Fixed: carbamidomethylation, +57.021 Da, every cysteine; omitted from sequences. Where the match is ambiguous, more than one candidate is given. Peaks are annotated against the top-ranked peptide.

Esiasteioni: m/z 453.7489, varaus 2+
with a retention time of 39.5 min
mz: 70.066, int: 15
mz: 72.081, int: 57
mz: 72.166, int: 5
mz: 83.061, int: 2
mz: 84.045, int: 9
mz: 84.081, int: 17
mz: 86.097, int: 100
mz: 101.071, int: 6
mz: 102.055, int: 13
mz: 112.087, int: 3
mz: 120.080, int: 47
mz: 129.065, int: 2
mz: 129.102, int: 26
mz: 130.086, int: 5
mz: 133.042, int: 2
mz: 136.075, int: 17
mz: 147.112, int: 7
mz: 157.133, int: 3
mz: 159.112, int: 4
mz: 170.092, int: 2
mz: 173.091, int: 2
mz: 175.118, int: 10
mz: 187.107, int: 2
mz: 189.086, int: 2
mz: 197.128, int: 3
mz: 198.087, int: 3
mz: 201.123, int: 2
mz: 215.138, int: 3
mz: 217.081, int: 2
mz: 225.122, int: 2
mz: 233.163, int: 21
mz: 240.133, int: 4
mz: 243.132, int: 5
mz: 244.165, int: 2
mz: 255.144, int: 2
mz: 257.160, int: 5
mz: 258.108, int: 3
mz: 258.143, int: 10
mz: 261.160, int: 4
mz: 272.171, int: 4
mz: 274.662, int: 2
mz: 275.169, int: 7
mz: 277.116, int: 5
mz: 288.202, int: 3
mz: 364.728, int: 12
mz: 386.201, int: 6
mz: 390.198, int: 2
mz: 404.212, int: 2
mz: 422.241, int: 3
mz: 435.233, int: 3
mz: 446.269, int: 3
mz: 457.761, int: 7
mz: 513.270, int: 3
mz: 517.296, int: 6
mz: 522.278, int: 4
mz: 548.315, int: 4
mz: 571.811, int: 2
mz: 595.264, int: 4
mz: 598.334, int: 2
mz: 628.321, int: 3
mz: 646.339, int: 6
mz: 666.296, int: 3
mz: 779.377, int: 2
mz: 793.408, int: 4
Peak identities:
- y1 +K, 147.112
- y2 +Q, 275.169
- y3 +E, 404.212
- y4 +L, 517.296
- y5 +E, 646.339
- y6 +F, 793.408
- b2 +LF, 261.160
- b3 +E, 390.198
- y1-H2O, 129.102
- y1-NH3, 130.086
- y2-H2O, 257.160
- y2-NH3, 258.143
- y3-H2O, 386.201
- y5-H2O, 628.321
- a2, 233.163
- int. EL-CO, 215.138
- int. EL-H2O, 225.122
- int. EL, 243.132
- int. EQ, 258.108
- int. FE, 277.116
- imm(E-H2O), 84.045
- imm(K-NH3), 84.081
- imm(L/I), 86.097
- imm(Q), 101.071
- imm(E), 102.055
- imm(F), 120.080
What it could be:
- LFELEQK (prob. 0.99)
Formula: C42H67N9O13
Monoisotopic mass: 905.4858 Da
Source protein: Peptide chain release factor 2 (prfB, A0A0K2GCL6)
Location: 291-297
Taxon: Nitrospira moscoviensis
Observed mass: 905.483 Da

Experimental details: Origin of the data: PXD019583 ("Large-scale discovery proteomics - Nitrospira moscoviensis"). Sample source (organism): Nitrospira moscoviensis. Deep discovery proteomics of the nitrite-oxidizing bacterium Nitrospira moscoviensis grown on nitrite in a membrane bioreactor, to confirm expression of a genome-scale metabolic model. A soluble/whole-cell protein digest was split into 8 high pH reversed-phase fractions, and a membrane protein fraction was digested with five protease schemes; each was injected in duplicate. Conditions of this sample: run type: fraction series; strain: M-1; genome: NZ_CP011801.1; material: cells; medium: NOB mineral salts medium with nitrite; setting: membrane bioreactor, steady state; extract: soluble protein fraction, high pH reversed-phase fractionated; fraction: high pH fraction 3. The digestion used trypsin. MS instrument: Q Exactive.